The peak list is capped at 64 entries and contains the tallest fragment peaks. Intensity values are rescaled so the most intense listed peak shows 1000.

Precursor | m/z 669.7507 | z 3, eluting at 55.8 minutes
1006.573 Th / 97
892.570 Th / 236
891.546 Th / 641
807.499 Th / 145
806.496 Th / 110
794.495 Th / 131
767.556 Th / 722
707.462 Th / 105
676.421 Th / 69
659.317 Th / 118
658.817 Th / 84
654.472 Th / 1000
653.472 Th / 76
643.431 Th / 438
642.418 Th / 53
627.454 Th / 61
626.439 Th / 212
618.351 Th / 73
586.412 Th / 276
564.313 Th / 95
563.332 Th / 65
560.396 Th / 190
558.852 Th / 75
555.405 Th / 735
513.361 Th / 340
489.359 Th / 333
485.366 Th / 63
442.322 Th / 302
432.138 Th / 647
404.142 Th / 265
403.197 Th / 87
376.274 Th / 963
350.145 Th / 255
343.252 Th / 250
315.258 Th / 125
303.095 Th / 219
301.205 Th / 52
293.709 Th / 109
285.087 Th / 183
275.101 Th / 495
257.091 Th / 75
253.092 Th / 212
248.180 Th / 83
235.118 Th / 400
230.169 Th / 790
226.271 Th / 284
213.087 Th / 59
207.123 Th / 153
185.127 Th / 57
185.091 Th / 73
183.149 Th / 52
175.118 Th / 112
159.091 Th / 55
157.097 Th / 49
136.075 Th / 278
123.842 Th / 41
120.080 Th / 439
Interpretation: (tmt)-IVLVLPHDPSFAIK(tmt)
Confidence in the match: 99%
Modifications: a TMT 6/10/11-plex tag on the N-terminus and a TMT 6/10/11-plex tag on K14 | Matched intensity: 60% | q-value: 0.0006 | Source protein: N-acetyltransferase ESCO2 (ESCO2, Q56NI9) | Position in protein: 437-450 | Organism: Homo sapiens | Precursor neutral mass: 2006.230 Da | Residues whose order the peaks leave open: P6-H7
Assignments:
* 120.080 = imm F
* 157.097 = internal-PS-CO
* 185.091 = internal-PS
* 185.127 = internal-AI
* 207.123 = internal-PH-CO
* 213.087 = internal-DP
* 230.169 = intact tag
* 235.118 = internal-PH
* 253.092 = internal-HD
* 315.258 = a1
* 343.252 = b1
* 350.145 = internal-PHD
* 376.274 = y1
* 403.197 = internal-PSFA
* 442.322 = b2
* 489.359 = y2
* 555.405 = b3
* 558.852 = b8^2+
* 560.396 = y3
* 654.472 = b4
* 707.462 = y4
* 767.556 = b5
* 794.495 = y5
* 891.546 = y6
* 1006.573 = y7

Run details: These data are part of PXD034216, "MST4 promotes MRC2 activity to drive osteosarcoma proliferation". Taxon: Homo sapiens. Sample details: strain: SaOS-2; material: osteosarcoma cells; tmt mix: MST4 overexpression and empty vector control, three replicates each. The digest was prepared with trypsin. Setup: Orbitrap Fusion, HCD.